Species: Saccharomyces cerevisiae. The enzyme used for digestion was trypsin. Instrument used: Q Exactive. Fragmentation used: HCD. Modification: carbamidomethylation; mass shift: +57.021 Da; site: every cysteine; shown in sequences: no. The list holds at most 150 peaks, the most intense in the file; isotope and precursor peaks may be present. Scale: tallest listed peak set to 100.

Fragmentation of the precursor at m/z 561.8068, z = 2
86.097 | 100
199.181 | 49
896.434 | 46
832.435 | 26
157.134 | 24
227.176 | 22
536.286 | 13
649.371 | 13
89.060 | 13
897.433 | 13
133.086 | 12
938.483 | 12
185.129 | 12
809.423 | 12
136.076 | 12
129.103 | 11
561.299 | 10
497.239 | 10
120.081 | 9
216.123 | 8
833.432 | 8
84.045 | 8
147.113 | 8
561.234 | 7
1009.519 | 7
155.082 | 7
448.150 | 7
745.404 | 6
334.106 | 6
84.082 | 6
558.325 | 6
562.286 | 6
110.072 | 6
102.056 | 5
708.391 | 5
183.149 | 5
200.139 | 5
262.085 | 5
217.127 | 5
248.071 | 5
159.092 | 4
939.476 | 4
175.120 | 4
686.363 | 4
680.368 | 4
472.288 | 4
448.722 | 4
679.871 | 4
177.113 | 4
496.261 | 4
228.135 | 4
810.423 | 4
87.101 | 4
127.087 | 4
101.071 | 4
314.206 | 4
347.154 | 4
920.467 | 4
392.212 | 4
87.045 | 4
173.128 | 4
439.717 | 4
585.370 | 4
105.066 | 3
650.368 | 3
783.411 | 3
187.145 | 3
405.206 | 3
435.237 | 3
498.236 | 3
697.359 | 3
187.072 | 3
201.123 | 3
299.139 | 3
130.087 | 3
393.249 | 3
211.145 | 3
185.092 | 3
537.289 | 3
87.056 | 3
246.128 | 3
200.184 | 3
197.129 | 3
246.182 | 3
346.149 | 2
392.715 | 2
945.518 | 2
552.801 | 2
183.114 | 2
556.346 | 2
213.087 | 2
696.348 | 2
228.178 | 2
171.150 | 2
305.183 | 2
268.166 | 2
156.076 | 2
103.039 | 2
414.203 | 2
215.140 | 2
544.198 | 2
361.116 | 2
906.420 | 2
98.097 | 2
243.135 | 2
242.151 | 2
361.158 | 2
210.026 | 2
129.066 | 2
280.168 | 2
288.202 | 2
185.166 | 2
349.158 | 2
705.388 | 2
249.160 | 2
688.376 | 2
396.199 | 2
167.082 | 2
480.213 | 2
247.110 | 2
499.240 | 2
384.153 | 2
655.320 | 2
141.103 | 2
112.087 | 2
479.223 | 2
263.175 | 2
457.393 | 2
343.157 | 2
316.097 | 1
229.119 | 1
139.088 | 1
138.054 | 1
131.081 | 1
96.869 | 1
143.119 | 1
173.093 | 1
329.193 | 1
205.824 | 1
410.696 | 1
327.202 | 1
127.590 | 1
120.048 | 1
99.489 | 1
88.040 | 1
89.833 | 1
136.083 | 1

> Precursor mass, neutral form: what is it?
The expression (m/z − 1.00728) × 2 evaluates to 1121.599 Da.

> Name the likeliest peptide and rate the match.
{"ILSCLTM[+15.9949]LR": "firm"}

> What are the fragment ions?
175.120 y1, 288.202 y2, 435.237 y3, 536.286 y4, 649.371 y5, 405.206 y6++, 896.434 y7, 448.722 y7++, 1009.519 y8, 227.176 b2, 314.206 b3, 688.376 b6, 472.288 y4-CH4SO, 585.370 y5-CH4SO, 745.404 y6-CH4SO, 396.199 y6-H2O++, 832.435 y7-CH4SO, 439.717 y7-H2O++, 945.518 y8-CH4SO, 496.261 y8-H2O++, 199.181 a2, 552.801 precursor-H2O++, 173.128 int. LS-CO, 183.114 int. LS-H2O, 187.145 int. LT-CO, 197.129 int. LT-H2O, 201.123 int. LS, 215.140 int. LT, 248.071 int. SC, 86.097 immonium L/I, 112.087 immonium R-NH3, 87.101 immonium L/I isotope, 200.184 a2 isotope, 228.178 b2 isotope, 537.289 y4 isotope, 650.368 y5 isotope, 833.432 y7-CH4SO isotope, 897.433 y7 isotope

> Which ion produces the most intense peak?
m/z 86.097: immonium L/I, the immonium ion of leucine or isoleucine.

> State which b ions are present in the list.
b2, b3 and b6.

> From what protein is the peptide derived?
Protein SDA1 (SDA1, P53313), residues 131 to 139.

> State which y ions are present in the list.
y1, y2, y3, y4, y5, y6, y7 and y8.